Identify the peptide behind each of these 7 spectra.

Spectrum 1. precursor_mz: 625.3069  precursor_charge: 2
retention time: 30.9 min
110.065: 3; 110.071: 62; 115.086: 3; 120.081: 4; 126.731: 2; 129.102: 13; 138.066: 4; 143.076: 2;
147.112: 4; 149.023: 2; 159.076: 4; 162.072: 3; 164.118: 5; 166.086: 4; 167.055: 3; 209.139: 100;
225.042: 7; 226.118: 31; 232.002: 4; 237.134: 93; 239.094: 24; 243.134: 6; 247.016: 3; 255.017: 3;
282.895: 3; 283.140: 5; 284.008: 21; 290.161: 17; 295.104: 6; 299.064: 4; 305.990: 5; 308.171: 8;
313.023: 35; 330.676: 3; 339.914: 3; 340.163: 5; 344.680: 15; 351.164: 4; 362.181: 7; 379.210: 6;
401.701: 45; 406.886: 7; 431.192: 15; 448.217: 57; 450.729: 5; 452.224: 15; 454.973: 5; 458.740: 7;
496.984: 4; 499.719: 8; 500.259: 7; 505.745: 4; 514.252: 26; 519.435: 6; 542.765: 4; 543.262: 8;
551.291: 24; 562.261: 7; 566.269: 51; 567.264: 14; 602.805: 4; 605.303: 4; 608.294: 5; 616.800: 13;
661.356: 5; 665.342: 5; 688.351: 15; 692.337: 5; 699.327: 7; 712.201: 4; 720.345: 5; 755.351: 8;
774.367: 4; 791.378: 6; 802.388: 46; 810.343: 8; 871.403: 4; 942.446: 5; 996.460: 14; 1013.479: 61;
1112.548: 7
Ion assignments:
166.086 → y(1) +F
351.164 → y(3) +QG
448.217 → y(4) +P
562.261 → y(5) +N
699.327 → y(6) +H
871.403 → y(8) +TA
942.446 → y(9) +A
1013.479 → y(10) +A
1112.548 → y(11) +V
237.134 → b(2) +HV
308.171 → b(3) +A
379.210 → b(4) +A
551.291 → b(6) +TA
688.351 → b(7) +H
344.680 → b(7)^2+
802.388 → b(8) +N
401.701 → b(8)^2+
514.252 → b(10)^2+ +PQ
542.765 → b(11)^2+ +G
431.192 → y(4)-NH3
996.460 → y(10)-NH3
290.161 → b(3)-H2O
505.745 → b(10)-NH3^2+
209.139 → a(2)
616.800 → precursor-NH3^2+
226.118 → internal PQ
283.140 → internal PQG
340.163 → internal NPQ
110.071 → H immonium
120.081 → F immonium
Interpretation: HVAATAHNPQGF, 99%
PTMs: none; Monoisotopic mass: 1248.6000 Da; Mass error: -0.6 ppm; Intensity explained: 65%; Order taken from the database: T5-A6

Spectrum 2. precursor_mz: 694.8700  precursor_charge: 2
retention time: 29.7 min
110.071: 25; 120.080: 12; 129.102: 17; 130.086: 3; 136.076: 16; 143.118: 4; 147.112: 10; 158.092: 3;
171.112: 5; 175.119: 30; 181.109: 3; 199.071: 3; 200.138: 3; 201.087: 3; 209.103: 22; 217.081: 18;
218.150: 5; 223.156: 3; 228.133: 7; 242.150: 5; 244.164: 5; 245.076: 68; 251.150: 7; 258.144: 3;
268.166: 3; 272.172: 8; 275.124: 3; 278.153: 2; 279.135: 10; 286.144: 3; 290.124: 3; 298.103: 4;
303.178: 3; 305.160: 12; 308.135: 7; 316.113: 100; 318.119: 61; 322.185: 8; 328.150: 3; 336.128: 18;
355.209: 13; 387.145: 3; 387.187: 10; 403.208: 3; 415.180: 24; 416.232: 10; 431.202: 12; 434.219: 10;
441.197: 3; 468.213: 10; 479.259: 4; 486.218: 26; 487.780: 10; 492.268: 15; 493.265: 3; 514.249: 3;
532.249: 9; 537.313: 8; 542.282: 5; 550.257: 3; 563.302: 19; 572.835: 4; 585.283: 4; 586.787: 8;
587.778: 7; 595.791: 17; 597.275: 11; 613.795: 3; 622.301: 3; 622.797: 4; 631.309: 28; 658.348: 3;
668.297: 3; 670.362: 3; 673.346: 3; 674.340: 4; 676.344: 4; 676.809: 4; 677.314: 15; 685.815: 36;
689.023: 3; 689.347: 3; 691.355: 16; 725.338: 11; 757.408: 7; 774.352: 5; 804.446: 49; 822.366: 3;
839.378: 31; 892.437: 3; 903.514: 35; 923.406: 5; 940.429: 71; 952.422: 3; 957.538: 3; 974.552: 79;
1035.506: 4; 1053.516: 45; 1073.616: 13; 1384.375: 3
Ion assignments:
147.112 → y(1) +K
218.150 → y(2) +A
355.209 → y(3) +H
492.268 → y(4) +H
563.302 → y(5) +A
691.355 → y(6) +Q
804.446 → y(7) +L
903.514 → y(8) +V
974.552 → y(9) +A
487.780 → y(9)^2+
1073.616 → y(10) +V
537.313 → y(10)^2+
572.835 → y(11)^2+ +A
245.076 → b(2) +DE
316.113 → b(3) +A
415.180 → b(4) +V
486.218 → b(5) +A
585.283 → b(6) +V
129.102 → y(1)-H2O
130.086 → y(1)-NH3
200.138 → y(2)-H2O
674.340 → y(6)-NH3
298.103 → b(3)-H2O
468.213 → b(5)-H2O
217.081 → a(2)
387.187 → a(4)
143.118 → internal AV-CO
171.112 → internal AV
181.109 → internal AH-CO
201.087 → internal EA
209.103 → internal AH
242.150 → internal LQ
275.124 → internal HH
110.071 → H immonium
Interpretation: DEAVAVLQAHHAK, 99%
PTMs: none; Monoisotopic mass: 1387.7208 Da; Mass error: +3.3 ppm; Intensity explained: 49%; Order taken from the database: D1-E2

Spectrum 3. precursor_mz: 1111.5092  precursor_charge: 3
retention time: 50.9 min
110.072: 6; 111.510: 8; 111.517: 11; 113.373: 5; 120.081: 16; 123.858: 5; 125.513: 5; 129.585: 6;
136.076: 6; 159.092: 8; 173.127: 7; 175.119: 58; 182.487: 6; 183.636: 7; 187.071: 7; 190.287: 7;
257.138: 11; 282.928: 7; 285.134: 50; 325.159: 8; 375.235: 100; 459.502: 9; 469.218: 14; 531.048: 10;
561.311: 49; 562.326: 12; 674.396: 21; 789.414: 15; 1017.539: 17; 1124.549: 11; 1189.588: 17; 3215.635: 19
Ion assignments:
175.119 → y(1) +R
375.235 → y(3) +TV
561.311 → y(4) +W
674.396 → y(5) +L
1017.539 → y(8) +DLD
1189.588 → y(10) +GD
285.134 → b(2) +HF
469.218 → b(4) +PS
257.138 → a(2)
187.071 → internal GE
110.072 → H immonium
120.081 → F immonium
159.092 → W immonium
Interpretation: HFPSPLSNNQEVSAFGEDGEGDDLDLWTVR selected as M+1, 85%; or something unlisted, 15%
PTMs: none; Monoisotopic mass: 3330.5065 Da; Intensity explained: 69%; Order taken from the database: H1-F2, P3-S4, P5-E20, G21-D22, D23-D25, T28-V29

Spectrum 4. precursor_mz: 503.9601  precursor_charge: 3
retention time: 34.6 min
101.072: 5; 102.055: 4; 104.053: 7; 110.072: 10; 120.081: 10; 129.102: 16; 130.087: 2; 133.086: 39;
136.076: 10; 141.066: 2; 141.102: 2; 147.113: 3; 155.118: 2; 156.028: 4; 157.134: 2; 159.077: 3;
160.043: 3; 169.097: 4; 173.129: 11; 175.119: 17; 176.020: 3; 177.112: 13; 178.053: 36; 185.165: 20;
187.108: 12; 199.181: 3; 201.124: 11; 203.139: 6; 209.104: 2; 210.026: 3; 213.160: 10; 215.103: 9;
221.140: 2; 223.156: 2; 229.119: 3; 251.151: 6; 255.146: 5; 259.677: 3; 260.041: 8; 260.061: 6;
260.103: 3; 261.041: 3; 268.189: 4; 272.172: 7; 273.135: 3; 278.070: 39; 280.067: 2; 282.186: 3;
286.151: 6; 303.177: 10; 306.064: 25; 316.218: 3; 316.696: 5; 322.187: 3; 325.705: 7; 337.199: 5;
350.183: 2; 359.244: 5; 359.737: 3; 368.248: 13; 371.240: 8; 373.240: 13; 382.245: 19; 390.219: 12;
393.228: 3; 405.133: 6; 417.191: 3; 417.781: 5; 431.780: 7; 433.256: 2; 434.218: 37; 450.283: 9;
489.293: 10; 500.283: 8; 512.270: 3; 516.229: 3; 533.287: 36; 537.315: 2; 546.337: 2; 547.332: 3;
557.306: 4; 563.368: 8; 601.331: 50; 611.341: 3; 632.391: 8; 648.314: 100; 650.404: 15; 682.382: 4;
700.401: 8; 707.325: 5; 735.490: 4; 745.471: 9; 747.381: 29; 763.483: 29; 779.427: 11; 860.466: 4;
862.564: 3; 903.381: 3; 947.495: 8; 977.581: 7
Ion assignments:
175.119 → y(1) +R
303.177 → y(2) +Q
434.218 → y(3) +M
533.287 → y(4) +V
648.314 → y(5) +D
747.381 → y(6) +V
860.466 → y(7) +L
947.495 → y(8) +S
337.199 → b(3) +KAH
450.283 → b(4) +L
563.368 → b(5) +L
282.186 → b(5)^2+
650.404 → b(6) +S
325.705 → b(6)^2+
763.483 → b(7) +L
382.245 → b(7)^2+
431.780 → b(8)^2+ +V
977.581 → b(9) +D
489.293 → b(9)^2+
286.151 → y(2)-NH3
417.191 → y(3)-NH3
682.382 → y(12)-H2O^2+
433.256 → b(4)-NH3
546.337 → b(5)-NH3
632.391 → b(6)-H2O
316.696 → b(6)-H2O^2+
745.471 → b(7)-H2O
373.240 → b(7)-H2O^2+
735.490 → a(7)
173.129 → internal LS-CO
185.165 → internal LV-CO
187.108 → internal VD-CO
201.124 → internal LS
209.104 → internal AH
213.160 → internal LV
215.103 → internal VD
223.156 → internal HL-CO
251.151 → internal HL
322.187 → internal AHL
101.072 → Q immonium
104.053 → M immonium
110.072 → H immonium
Interpretation: KAHLLSLVDVMQR, 99%
PTMs: none; Monoisotopic mass: 1508.8497 Da; Mass error: +5.8 ppm; Intensity explained: 54%; Order taken from the database: K1-H3

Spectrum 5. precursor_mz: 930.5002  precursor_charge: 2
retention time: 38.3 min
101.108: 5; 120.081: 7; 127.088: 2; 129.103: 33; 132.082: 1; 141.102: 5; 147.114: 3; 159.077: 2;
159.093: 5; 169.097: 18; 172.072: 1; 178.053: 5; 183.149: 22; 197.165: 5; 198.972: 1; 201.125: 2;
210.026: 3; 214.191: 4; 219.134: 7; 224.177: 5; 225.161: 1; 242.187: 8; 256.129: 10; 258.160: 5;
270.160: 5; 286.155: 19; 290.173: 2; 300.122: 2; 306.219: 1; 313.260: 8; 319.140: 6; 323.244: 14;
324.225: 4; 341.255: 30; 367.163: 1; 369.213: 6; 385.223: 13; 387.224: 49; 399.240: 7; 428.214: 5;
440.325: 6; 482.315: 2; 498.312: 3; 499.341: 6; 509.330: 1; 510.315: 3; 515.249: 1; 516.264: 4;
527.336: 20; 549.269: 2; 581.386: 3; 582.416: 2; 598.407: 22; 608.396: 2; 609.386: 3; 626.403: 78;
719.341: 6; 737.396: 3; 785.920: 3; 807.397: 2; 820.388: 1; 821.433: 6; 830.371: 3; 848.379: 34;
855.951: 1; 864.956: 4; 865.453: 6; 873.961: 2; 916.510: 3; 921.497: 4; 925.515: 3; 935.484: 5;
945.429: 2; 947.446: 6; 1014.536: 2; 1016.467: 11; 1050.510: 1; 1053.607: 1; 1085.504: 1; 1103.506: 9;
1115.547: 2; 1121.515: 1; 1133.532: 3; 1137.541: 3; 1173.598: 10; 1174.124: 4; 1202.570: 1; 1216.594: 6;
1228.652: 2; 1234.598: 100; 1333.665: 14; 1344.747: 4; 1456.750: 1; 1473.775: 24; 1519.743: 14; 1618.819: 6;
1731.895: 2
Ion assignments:
219.134 → y(2) +SL
290.173 → y(3) +A
387.224 → y(4) +P
516.264 → y(5) +E
807.397 → y(8) +SGF
935.484 → y(9) +K
1050.510 → y(10) +D
1137.541 → y(11) +S
1234.598 → y(12) +P
1333.665 → y(13) +V
1519.743 → y(14) +W
1618.819 → y(15) +V
1731.895 → y(16) +L
242.187 → b(2) +KL
341.255 → b(3) +V
527.336 → b(4) +W
626.403 → b(5) +V
925.515 → b(8) +PSD
1053.607 → b(9) +K
1473.775 → b(13)
737.396 → b(13)^2+
785.920 → b(14)^2+ +P
821.433 → b(15)^2+ +A
864.956 → b(16)^2+ +S
201.125 → y(2)-H2O
369.213 → y(4)-H2O
1216.594 → y(12)-H2O
224.177 → b(2)-H2O
225.161 → b(2)-NH3
323.244 → b(3)-H2O
324.225 → b(3)-NH3
509.330 → b(4)-H2O
608.396 → b(5)-H2O
1456.750 → b(13)-NH3
855.951 → b(16)-H2O^2+
101.108 → a(1)
214.191 → a(2)
313.260 → a(3)
499.341 → a(4)
598.407 → a(5)
921.497 → precursor-H2O^2+
141.102 → internal PA-CO
159.077 → internal AS
169.097 → internal PA
256.129 → internal PAS
258.160 → internal VW-CO
286.155 → internal VW
300.122 → internal PSD
385.223 → internal VWV
399.240 → internal LVW
428.214 → internal PSDK
498.312 → internal LVWV
515.249 → internal PSDKS
120.081 → F immonium
159.093 → W immonium
865.453 → b(16)^2+ isotope
Interpretation: KLVWVPSDKSGFEPASL, 99%
PTMs: none; Monoisotopic mass: 1858.9829 Da; Mass error: +1.6 ppm; Intensity explained: 73%; Order taken from the database: S10-F12

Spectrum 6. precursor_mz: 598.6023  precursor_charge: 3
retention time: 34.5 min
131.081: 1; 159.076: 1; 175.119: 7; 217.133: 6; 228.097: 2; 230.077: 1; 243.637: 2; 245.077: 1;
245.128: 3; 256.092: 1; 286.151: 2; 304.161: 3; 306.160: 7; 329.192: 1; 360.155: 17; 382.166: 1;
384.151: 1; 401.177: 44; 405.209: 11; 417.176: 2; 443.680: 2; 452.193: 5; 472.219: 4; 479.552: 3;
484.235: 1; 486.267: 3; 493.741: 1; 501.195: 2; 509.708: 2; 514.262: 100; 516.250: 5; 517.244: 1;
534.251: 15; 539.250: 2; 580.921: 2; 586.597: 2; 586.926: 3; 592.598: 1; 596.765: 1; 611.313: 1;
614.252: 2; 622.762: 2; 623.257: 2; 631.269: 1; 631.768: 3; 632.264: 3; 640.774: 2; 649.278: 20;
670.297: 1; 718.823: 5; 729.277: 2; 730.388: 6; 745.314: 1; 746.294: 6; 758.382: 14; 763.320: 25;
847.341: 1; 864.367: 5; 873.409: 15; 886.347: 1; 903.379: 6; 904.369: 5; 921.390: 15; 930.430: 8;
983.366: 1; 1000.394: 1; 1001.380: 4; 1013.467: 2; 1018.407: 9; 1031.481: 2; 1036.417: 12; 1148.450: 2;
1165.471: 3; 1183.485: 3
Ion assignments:
175.119 → y(1) +R
304.161 → y(2) +E
405.209 → y(3) +T
534.251 → y(4) +E
649.278 → y(5) +D
763.320 → y(6) +N
382.166 → y(6)^2+
864.367 → y(7) +T
921.390 → y(8) +G
1036.417 → y(9) +D
1183.485 → y(10) +F
640.774 → y(11)^2+ +P
286.151 → b(2) +RE
401.177 → b(3) +D
514.262 → b(4) +I
611.313 → b(5) +P
306.160 → b(5)^2+
758.382 → b(6) +F
873.409 → b(7) +D
930.430 → b(8) +G
1031.481 → b(9) +T
631.269 → y(5)-H2O
745.314 → y(6)-H2O
746.294 → y(6)-NH3
847.341 → y(7)-NH3
903.379 → y(8)-H2O
904.369 → y(8)-NH3
452.193 → y(8)-H2O^2+
1018.407 → y(9)-H2O
509.708 → y(9)-H2O^2+
1165.471 → y(10)-H2O
631.768 → y(11)-H2O^2+
384.151 → b(3)-NH3
1013.467 → b(9)-H2O
486.267 → a(4)
730.388 → a(6)
592.598 → precursor-H2O^3+
131.081 → internal GT-CO
159.076 → internal GT
217.133 → internal PF-CO
230.077 → internal ND
245.077 → internal ED
245.128 → internal PF
360.155 → internal PFD
417.176 → internal PFDG
632.264 → internal PFDGTN
Interpretation: REDIPFDGTNDETER, 99%
PTMs: none; Monoisotopic mass: 1792.7864 Da; Mass error: -0.7 ppm; Intensity explained: 88%; Order taken from the database: R1-E2

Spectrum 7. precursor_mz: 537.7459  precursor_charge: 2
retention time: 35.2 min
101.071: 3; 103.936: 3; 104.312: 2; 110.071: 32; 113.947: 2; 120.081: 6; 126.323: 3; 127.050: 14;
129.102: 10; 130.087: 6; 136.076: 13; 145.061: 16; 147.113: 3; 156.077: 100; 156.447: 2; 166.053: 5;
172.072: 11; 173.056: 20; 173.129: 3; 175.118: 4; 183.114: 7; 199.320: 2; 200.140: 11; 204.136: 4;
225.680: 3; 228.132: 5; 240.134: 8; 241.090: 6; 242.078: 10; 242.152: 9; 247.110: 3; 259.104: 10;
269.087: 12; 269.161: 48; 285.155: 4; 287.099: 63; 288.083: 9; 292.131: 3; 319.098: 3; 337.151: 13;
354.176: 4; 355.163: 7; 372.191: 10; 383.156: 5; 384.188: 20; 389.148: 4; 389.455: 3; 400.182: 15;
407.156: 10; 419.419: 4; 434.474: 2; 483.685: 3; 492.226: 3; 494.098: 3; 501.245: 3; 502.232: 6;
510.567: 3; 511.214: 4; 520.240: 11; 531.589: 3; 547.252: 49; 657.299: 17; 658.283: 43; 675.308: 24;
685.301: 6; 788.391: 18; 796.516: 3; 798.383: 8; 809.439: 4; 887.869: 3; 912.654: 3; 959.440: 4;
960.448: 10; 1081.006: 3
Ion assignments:
156.077 → y(1) +H
269.161 → y(2) +L
384.188 → y(3) +D
547.252 → y(4) +Y
675.308 → y(5) +Q
788.391 → y(6) +L
173.056 → b(2) +N[Deamidated]G
287.099 → b(3) +N
400.182 → b(4) +L
657.299 → y(5)-H2O
658.283 → y(5)-NH3
269.087 → b(3)-H2O
383.156 → b(4)-NH3
511.214 → b(5)-NH3
145.061 → a(2)
259.104 → a(3)
172.072 → internal GN
200.140 → internal NL-CO
228.132 → internal NL
242.152 → internal LQ
285.155 → internal GNL
292.131 → internal QY
407.156 → internal QYD
520.240 → internal LQYD
101.071 → Q immonium
110.071 → H immonium
136.076 → Y immonium
Interpretation: N[Deamidated]GNLQYDLH, 90%; or NGN[Deamidated]LQYDLH, 5%
Same sequence; the site is what is uncertain.
PTMs: deamidation on N1; Monoisotopic mass: 1073.4778 Da; Mass error: -0.5 ppm; Intensity explained: 71%; Order taken from the database: N1-G2

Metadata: Species of origin: Homo sapiens. MS2 fragmentation method: HCD.